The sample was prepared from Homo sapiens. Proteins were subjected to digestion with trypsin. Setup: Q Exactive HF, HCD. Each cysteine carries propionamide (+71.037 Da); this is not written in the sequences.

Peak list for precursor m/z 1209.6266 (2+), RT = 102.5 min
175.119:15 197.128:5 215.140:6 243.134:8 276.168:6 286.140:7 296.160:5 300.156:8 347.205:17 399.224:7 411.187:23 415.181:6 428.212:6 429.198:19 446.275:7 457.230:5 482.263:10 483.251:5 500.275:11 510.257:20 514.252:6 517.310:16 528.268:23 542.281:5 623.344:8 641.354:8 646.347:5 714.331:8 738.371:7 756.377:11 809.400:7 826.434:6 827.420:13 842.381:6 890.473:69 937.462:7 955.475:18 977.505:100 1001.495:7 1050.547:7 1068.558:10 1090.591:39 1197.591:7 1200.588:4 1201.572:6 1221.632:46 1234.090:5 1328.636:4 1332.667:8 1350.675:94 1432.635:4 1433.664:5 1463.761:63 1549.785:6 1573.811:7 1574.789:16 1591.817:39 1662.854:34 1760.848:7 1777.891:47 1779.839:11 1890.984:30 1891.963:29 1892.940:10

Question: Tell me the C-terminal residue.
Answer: The residue is arginine (R).

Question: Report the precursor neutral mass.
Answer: Taking the proton mass 1.00728 off the m/z and then multiplying by 2 gives 2417.239 Da.

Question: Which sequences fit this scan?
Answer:
- ELADVLDAQIEMLSPFEAVATR - almost certain

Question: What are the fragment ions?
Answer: y9 977.51, y12 1350.68, y8 890.47, y13 1463.76, y16 1777.89, y11 1221.63, y14 1591.82, y10 1090.59, y15 1662.85, y17 1890.98, b4-H2O 411.19, b5 528.27, b5-H2O 510.26, b4 429.20, b9 955.48, y3 347.21, y5 517.31, y14-NH3 1574.79, y1 175.12, b8 827.42, b7 756.38, a5 500.28, b10 1068.56, b2 243.13, b6 641.35, b6-H2O 623.34, y12-H2O 1332.67, int(LAD) 300.16, y4 446.28, y14-H2O 1573.81, b11 1197.59, b8-H2O 809.40, int(ADV) 286.14, b9-H2O 937.46, b7-H2O 738.37, y16-NH3 1760.85, b10-H2O 1050.55, int(LADV) 399.22, y2 276.17, a2 215.14, int(LDAQ) 428.21, b3-H2O 296.16, y6 646.35, b12 1328.64

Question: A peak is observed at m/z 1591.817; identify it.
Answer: Peak at m/z 1591.817, assigned y14: the last 14 residues (QIEMLSPFEAVATR), charge 1+.

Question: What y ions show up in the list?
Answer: y1, y2, y3, y4, y5, y6, y8, y9, y10, y11, y12, y13, y14, y15, y16 and y17.

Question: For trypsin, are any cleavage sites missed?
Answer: No site was missed.

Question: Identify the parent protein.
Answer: HAUS augmin-like complex subunit 8 (HAUS8, Q9BT25), residues 207 to 228.